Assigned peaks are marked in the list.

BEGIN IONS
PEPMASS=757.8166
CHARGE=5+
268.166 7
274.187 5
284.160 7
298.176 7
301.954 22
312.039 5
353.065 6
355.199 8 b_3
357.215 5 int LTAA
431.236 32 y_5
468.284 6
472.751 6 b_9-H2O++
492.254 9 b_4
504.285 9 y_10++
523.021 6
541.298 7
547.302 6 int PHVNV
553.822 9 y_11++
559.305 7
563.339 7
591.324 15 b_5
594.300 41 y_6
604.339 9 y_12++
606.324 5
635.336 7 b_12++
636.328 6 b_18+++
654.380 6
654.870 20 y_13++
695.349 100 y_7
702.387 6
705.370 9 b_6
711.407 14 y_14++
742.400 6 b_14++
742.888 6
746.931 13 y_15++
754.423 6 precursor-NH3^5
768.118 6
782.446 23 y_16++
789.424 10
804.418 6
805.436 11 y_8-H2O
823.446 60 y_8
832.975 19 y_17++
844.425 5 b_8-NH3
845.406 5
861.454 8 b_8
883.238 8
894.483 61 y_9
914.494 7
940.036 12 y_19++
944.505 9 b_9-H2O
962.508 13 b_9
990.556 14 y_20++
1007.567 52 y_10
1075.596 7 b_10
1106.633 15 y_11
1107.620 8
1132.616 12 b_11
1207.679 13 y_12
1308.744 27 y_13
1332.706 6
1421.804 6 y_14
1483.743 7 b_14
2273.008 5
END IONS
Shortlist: {"[+27.9949]-TKPHVNVGTIGHVDHGKTTLTAAITTVLAKTYGGAAR": 0.85}
Mods: formylation on the N-terminus | Molecular formula: C166H274N50O51 | Bonds covered: 25 of 36 | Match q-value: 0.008 | Neutral mass: 3784.047 Da | Residues whose order the peaks leave open: T1-P3, V7-G8, V13-D14, H15-K17, T19-L20, G33-R37

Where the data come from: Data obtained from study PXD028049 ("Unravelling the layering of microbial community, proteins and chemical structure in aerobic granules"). Conditions of this sample: organism: microbial community (aerobic granular sludge); extract: cation exchange resin layer extraction, protein. The protein sample was treated with trypsin for digestion. The data come from Q Exactive HF.